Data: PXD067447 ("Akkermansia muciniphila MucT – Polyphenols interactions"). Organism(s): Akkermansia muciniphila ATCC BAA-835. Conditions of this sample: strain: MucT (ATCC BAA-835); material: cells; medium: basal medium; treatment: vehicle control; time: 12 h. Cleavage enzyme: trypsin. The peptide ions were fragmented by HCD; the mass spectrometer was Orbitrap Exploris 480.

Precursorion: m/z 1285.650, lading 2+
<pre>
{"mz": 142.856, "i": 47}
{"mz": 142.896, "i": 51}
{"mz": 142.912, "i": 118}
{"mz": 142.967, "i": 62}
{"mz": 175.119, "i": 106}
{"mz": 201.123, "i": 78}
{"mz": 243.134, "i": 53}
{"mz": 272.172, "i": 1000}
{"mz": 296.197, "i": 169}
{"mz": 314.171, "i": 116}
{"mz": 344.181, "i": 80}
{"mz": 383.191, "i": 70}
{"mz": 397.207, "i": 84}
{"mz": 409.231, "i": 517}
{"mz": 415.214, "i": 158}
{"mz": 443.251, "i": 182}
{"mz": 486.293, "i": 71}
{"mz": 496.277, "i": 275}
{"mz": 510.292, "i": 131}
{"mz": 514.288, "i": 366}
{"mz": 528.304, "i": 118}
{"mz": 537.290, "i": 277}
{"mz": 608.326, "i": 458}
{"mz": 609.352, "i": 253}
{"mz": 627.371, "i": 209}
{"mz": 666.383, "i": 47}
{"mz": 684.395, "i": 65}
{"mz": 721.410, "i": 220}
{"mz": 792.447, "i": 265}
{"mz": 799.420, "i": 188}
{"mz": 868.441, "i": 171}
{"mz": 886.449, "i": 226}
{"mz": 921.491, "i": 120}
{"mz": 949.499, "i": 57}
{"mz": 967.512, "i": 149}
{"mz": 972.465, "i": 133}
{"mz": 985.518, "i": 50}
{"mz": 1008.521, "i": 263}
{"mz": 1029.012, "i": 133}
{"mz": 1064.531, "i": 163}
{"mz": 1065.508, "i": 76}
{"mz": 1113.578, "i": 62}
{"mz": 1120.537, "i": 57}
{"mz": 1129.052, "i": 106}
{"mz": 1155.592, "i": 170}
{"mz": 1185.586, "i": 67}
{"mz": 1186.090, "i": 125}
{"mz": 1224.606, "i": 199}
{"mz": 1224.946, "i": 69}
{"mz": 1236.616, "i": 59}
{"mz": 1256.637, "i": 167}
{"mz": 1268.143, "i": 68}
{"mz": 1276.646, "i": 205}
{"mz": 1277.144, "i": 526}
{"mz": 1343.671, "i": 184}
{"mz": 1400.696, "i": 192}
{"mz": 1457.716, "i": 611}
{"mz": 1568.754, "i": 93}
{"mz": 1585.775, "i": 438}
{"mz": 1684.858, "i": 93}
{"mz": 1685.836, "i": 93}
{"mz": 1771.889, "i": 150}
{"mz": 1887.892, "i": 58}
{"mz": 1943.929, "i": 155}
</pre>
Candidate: VTIEALGDSVQGGSTFSEALAQHPR, confident, 99%
Modifications: none; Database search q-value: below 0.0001; Organism: Akkermansia muciniphila; Precursor neutral mass: 2569.285 Da; Order not fixed by the main ion series: V1-T2
Marked peaks:
- y1, 175.119
- b2, 201.123
- internal IE, 243.134
- y2, 272.172
- b3-H2O, 296.197
- internal IEA, 314.171
- internal TIE, 344.181
- y3, 409.231
- b4, 443.251
- a5, 486.293
- b5-H2O, 496.277
- b5, 514.288
- y4, 537.290
- y5, 608.326
- b6, 627.371
- b7-H2O, 666.383
- b7, 684.395
- y6, 721.410
- y7, 792.447
- b8, 799.420
- b9-H2O, 868.441
- b9, 886.449
- y8, 921.491
- b10-H2O, 967.512
- y19++, 972.465
- b10, 985.518
- y9, 1008.521
- y20++, 1029.012
- y21++, 1064.531
- b11, 1113.578
- y22-NH3++, 1120.537
- y22++, 1129.052
- y10, 1155.592
- y23++, 1185.586
- y23++ 13C, 1186.090
- y11, 1256.637
- prec-H2O++, 1276.646
- prec-NH3++, 1277.144
- y12, 1343.671
- y13, 1400.696
- y14, 1457.716
- y15-NH3, 1568.754
- y15, 1585.775
- y19, 1943.929